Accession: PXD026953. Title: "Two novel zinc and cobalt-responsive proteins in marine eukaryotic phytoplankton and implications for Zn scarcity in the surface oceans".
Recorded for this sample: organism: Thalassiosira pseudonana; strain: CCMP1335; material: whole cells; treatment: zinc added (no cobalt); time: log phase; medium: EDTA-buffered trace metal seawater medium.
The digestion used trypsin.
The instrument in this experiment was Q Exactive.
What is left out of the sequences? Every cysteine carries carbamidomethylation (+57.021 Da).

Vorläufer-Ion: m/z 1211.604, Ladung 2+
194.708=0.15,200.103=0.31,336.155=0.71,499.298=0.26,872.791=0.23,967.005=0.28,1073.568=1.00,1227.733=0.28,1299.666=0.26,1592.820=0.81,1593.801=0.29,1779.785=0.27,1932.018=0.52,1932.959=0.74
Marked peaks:
y9: 1073.568
y14: 1592.820
y17: 1932.018
b2: 200.103
Call: AQYQPEIGGEYLPLTWSNSLR
How sure: 0.60
Alternative assignments: none of these [0.40]
Observed mass: 2421.193 Da